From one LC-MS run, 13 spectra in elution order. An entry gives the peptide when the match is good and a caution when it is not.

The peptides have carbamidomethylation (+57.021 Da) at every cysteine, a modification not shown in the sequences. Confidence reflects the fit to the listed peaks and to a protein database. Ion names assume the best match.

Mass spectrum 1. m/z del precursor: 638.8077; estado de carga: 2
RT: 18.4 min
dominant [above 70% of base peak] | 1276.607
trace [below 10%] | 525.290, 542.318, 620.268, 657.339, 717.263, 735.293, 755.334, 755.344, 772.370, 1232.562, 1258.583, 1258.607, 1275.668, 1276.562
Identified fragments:
ion	m/z
y4	542.318
y5 +D	657.339
y6 +D	772.370
b6	620.268
b7 +D	735.293
y4-NH3	525.290
y6-NH3	755.344
parent	1276.607
Sequence: YGNGIDDPNRR [0.90]
Modifications: none; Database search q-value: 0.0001; Residues the ladder does not order: Y1-I5, P8-R11

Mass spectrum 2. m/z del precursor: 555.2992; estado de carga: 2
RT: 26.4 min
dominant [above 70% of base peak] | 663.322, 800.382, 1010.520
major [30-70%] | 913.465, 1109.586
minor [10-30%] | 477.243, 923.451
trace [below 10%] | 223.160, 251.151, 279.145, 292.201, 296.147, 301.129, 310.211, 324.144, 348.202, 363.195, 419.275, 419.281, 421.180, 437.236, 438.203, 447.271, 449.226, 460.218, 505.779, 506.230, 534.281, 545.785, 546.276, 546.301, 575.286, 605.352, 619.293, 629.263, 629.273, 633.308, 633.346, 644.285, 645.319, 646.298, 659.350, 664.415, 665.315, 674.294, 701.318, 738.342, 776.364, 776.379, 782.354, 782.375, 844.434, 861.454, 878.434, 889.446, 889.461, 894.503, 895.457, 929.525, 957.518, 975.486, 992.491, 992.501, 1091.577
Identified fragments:
ion	m/z
y3 +TSR	363.195
y4 +N	477.243
y5 +W	663.322
y6 +H	800.382
y7 +L	913.465
y8 +P	1010.520
b3 +VPL	310.211
b4 +H	447.271
b5 +W	633.346
y4-NH3	460.218
y5-H2O	645.319
y5-NH3	646.298
y6-H2O	782.375
y7-H2O	895.457
y8-H2O	992.501
b3-H2O	292.201
a4	419.275
a5	605.352
parent	1109.586
internal LH	251.151
internal WN	301.129
internal HW	324.144
internal PLH	348.202
internal PLHW	534.281
Sequence: VPLHWNTSR [0.99]
Modifications: none; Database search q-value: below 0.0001; Protein's organism: Chryseobacterium nematophagum; Residues the ladder does not order: T7-R9

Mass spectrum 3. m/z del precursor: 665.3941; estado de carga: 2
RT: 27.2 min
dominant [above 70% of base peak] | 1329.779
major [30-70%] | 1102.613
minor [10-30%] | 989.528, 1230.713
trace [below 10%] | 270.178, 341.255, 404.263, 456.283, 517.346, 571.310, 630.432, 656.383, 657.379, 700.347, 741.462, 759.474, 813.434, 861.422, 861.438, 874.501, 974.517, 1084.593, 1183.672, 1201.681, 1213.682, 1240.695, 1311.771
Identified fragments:
ion	m/z
y7	874.501
y8 +D	989.528
y9 +L	1102.613
y10 +V	1201.681
b3 +KVL	341.255
b4 +D	456.283
b10	1183.672
y9-H2O	1084.593
parent-H2O 2+	656.383
parent	1329.779
Sequence: KVLDERIITDK [0.99]
Modifications: none; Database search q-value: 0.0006; Residues the ladder does not order: E5-D10

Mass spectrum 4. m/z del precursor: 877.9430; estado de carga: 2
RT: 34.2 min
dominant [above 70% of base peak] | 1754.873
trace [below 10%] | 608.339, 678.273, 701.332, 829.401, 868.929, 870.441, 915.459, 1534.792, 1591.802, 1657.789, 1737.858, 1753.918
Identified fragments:
ion	m/z
y5	608.339
y14	1534.792
y15 +G	1591.802
b7	678.273
parent-H2O 2+	868.929
parent	1754.873
Sequence: YGGGDLDKNLNFVNTK [0.90]
Modifications: none; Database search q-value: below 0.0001; Residues the ladder does not order: G3-D7, K8-N11, F12-K16

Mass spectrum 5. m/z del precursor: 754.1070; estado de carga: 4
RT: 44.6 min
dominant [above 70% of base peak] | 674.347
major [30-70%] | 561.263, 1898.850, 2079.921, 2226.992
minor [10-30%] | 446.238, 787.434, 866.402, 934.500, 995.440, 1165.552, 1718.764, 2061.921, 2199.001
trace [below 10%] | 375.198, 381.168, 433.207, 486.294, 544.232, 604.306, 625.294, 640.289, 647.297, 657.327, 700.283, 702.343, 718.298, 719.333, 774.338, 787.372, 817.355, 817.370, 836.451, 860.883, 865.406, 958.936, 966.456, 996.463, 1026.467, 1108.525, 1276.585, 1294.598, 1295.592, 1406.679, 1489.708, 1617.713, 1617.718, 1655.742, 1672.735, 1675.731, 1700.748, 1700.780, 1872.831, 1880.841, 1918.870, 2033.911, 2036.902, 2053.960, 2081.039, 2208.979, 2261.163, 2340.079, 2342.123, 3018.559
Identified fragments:
ion	m/z
y3 +NNK	375.198
y4 +A	446.238
y5 +D	561.263
y6 +L	674.347
y7 +I	787.434
y8 +F	934.500
b3 +GWH	381.168
b6 +SSY	718.298
b7 +V	817.370
b14	1617.713
b15 +T	1718.764
b17 2+ +PT	958.936
b18 +Y	2079.921
b19 +F	2226.992
b20 +I	2340.079
y5-NH3	544.232
y6-NH3	657.327
b6-H2O	700.283
b15-H2O	1700.748
b17-H2O	1898.850
b18-H2O	2061.921
b19-H2O	2208.979
a19	2199.001
Sequence: GWHSSYVDTYNVHATPTYFILDANNK [0.90]
Modifications: none; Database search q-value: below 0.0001; Residues the ladder does not order: G1-H3, S4-Y6, D8-A14, P16-T17, N24-K26

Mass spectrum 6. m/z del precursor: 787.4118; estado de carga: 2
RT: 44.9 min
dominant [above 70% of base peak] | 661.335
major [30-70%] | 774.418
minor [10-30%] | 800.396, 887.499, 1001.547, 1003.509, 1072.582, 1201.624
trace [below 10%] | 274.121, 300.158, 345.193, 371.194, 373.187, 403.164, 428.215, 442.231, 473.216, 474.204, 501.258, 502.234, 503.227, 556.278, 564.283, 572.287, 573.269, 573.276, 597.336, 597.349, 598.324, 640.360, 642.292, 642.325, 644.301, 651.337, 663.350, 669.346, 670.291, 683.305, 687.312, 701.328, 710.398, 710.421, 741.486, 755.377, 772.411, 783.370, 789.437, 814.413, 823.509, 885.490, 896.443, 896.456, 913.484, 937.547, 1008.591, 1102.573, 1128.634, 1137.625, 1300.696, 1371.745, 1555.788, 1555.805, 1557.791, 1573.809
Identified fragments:
ion	m/z
y5	661.335
y6 +I	774.418
y10	1072.582
y12 +LD	1300.696
b2 +LC	274.121
b4 +LD	502.234
b8	800.396
b9 +I	913.484
y5-NH3	644.301
y7-NH3	814.413
a9	885.490
parent	1573.809
Sequence: LCLDGIAGIYFGFK [0.90]
Modifications: only the fixed ones; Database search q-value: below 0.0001; Residues the ladder does not order: L1-C2, L3-D4, G5-G8, Y10-K14

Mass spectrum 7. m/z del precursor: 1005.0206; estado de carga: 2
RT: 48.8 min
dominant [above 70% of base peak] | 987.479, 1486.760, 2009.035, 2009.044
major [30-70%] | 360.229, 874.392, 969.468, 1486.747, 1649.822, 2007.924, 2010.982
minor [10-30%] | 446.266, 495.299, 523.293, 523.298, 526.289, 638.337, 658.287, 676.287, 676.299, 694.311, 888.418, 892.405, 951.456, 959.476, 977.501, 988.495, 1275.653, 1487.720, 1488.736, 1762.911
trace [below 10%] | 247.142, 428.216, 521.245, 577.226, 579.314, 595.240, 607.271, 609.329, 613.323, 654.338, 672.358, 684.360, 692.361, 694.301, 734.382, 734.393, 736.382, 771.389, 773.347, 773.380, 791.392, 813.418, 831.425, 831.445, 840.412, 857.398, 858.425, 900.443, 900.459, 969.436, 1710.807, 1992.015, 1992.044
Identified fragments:
ion	m/z
y4	446.266
y5 +Y	609.329
y11	1275.653
y11 2+	638.337
y13 +PN	1486.747
y14 +Y	1649.822
y15 +I	1762.911
b2 +FV	247.142
b3 +I	360.229
b4 +Y	523.293
b6 +PN	734.382
b7 +P	831.445
b7-H2O	813.418
a4	495.299
parent	2009.044
Sequence: FVIYPNPVNNELYIEGK [0.90]
Modifications: none; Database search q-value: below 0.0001; Residues the ladder does not order: F1-V2, P5-N6, V8-L12, I14-K17

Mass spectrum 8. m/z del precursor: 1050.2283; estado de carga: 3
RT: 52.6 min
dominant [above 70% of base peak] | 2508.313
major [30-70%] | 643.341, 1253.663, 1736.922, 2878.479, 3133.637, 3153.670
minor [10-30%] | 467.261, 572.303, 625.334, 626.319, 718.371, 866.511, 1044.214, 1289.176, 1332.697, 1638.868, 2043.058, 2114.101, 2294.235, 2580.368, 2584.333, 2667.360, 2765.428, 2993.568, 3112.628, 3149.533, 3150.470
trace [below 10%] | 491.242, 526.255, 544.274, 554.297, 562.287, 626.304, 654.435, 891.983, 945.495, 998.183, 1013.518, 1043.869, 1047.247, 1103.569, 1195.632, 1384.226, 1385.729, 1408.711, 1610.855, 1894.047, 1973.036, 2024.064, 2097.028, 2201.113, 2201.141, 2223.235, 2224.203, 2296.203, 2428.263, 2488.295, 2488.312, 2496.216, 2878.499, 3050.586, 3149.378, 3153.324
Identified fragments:
ion	m/z
y6	654.435
y8 +PD	866.511
y15	1610.855
y18 +IVA	1894.047
y22	2294.235
y24 2+ +PD	1253.663
y25 2+ +A	1289.176
y26 2+ +S	1332.697
y27 +T	2765.428
b6	572.303
b7 +A	643.341
y24-H2O	2488.312
b5-H2O	467.261
b6-H2O	554.297
b7-H2O	625.334
b7-NH3	626.319
parent-H2O 3+	1044.214
Sequence: VGINTSAPDATLDIVANTADNTKPDGLLVPR [0.90]
Modifications: none; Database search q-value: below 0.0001; Residues the ladder does not order: V1-N4, P8-D9, A10-D13, I14-A16, N17-K23, P24-D25, G26-R31
Looks chimeric with: IKPSTVHSAFQIDNVVFSAASNLGVADQTK [z=3] - y5 562.287, y7 718.371, y9 945.495, y11 1103.569, y14 1408.711

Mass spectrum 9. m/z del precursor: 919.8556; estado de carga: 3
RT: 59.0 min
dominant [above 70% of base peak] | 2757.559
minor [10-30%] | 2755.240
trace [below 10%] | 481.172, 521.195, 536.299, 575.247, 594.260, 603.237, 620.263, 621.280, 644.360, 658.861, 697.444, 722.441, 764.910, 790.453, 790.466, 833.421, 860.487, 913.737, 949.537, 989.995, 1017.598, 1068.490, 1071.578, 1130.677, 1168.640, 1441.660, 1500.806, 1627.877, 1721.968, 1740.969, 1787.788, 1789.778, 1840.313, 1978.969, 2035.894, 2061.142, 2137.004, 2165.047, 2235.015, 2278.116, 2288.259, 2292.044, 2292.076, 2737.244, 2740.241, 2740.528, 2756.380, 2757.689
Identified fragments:
ion	m/z
y7	790.466
y9 +NI	1017.598
y10 +I	1130.677
y17 2+	949.537
y18 +Y	2061.142
y20 +NL	2288.259
b7	860.487
b9 +PN	1071.578
b9 2+	536.299
b10 +P	1168.640
b13 2+ +FVN	764.910
b14 +V	1627.877
b15 +I	1740.969
parent	2757.559
Sequence: KEVINLYPNPFVNVINITDISKVK [0.90]
Modifications: none; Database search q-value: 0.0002; Protein's organism: Chryseobacterium nematophagum; Residues the ladder does not order: K1-I4, N5-L6, P8-N9, F11-N13, N16-I17, T18-K24
Looks chimeric with: YDANGVVTFDTQDTGFVHSSYGM(+15.99)VK [z=3] - b5 521.195, b6 620.263, y16 1787.788, y18 2035.894

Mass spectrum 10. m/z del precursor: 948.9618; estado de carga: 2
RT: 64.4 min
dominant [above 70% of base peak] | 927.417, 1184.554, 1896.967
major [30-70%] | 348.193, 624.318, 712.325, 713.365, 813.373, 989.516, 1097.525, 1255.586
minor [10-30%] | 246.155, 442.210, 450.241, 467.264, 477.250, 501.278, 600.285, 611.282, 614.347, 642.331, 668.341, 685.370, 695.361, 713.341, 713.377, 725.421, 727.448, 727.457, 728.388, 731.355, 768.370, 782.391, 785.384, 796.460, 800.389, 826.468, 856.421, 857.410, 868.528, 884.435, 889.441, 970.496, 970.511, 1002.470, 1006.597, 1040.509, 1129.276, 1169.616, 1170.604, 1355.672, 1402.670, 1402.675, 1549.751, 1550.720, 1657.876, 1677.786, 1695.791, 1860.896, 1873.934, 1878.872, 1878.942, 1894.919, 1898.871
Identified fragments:
ion	m/z
y2 +AR	246.155
y5 +SYD	611.282
y6 +T	712.325
y7 +T	813.373
y8 +N	927.417
y9 +I	1040.509
y10 +G	1097.525
y11 +S	1184.554
y12 +A	1255.586
y13 +F	1402.670
y14 +F	1549.751
b3 +SLF	348.193
b5 +FF	642.331
b6 +A	713.365
b7 +S	800.389
b8 +G	857.410
b9 +I	970.496
b4-H2O	477.250
b5-H2O	624.318
b6-H2O	695.361
b7-H2O	782.391
b13-H2O	1355.672
a6	685.370
internal FFF	442.210
Sequence: SLFFFASGINTTSYDAR [0.99]
Modifications: none; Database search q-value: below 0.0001; Protein's organism: Chryseobacterium nematophagum; Residues the ladder does not order: S1-F3, S13-D15, A16-R17

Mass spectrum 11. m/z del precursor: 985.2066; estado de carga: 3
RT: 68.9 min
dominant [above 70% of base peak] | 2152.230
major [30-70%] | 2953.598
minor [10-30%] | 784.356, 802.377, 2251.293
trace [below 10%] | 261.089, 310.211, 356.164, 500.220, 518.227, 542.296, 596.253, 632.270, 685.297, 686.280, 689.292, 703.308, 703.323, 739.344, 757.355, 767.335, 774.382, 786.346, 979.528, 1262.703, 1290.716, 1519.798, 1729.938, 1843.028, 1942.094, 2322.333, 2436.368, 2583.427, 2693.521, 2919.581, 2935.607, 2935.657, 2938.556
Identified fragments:
ion	m/z
y11	1262.703
y14 +GAE	1519.798
y16 +PI	1729.938
y17 +L	1843.028
y18 +V	1942.094
y20 +PI	2152.230
y21 +V	2251.293
y22 +A	2322.333
y23 +N	2436.368
y25 2+ +GS	1290.716
y26 +L	2693.521
b2 +EM	261.089
b5 +LGS	518.227
b6 +N	632.270
b7 +A	703.308
b8 +V	802.377
b3-H2O	356.164
b5-H2O	500.220
b7-H2O	685.297
b7-NH3	686.280
b8-H2O	784.356
a8	774.382
parent-NH3 3+	979.528
parent	2953.598
internal VPI	310.211
Sequence: EMLGSNAVPIVLPIGAEEDFKGVVDLIK [0.90]
Modifications: none; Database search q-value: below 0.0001; Protein's organism: Chryseobacterium nematophagum; Residues the ladder does not order: E1-M2, G4-S5, P9-I10, P13-I14, G15-E17, E18-K28

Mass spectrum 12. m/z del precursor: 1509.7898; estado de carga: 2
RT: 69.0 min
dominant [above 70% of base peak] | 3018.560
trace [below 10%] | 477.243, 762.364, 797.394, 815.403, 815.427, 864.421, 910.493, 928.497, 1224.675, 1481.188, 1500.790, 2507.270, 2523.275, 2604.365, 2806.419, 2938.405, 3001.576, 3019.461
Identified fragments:
ion	m/z
y4	477.243
y7 +GDI	762.364
y24	2604.365
y26 +SD	2806.419
b8	815.403
b9 +I	928.497
b8-H2O	797.394
b9-H2O	910.493
parent-H2O 2+	1500.790
parent	3018.560
Sequence: VLSDGTIEIPVVVNIIYNSETGDISNTR [0.60]

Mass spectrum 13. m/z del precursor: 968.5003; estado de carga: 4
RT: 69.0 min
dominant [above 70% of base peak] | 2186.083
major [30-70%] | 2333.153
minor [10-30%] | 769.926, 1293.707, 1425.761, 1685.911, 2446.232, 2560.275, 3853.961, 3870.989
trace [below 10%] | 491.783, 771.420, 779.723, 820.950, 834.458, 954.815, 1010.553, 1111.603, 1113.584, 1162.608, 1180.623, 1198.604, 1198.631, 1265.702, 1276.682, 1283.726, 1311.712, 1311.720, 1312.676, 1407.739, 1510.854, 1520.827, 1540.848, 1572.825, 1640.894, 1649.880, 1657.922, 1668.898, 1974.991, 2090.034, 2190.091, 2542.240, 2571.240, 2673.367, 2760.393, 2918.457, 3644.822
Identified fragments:
ion	m/z
y17	1974.991
y19 +PN	2186.083
y20 +F	2333.153
y21 +L	2446.232
y22 +N	2560.275
y23 +I	2673.367
y24 +S	2760.393
y32	3644.822
b9	1010.553
b10 +T	1111.603
b11 +S	1198.631
b12 +I	1311.712
b13 +N	1425.761
b14 2+ +L	769.926
b15 +F	1685.911
b11-H2O	1180.623
b12-H2O	1293.707
b13-H2O	1407.739
b14-H2O	1520.827
b15-NH3	1668.898
b15-H2O 2+	834.458
b23-NH3 2+	1265.702
a12	1283.726
a15	1657.922
parent	3870.989
Sequence: LINDTKDPITSINLFPNPVIDILHVTNMTSEDYK [0.90]
Modifications: none; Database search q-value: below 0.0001; Protein's organism: Chryseobacterium nematophagum; Residues the ladder does not order: N3-I9, P16-N17, P18-K34

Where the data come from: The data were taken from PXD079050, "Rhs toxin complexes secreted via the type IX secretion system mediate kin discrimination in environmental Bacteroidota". Sample species: Chryseobacterium nematophagum. The sample: material: culture supernatant (secreted proteins); genotype: wild type; time: overnight culture; extract: TCA precipitation. Digested with trypsin. Mass spectrometer used: timsTOF HT.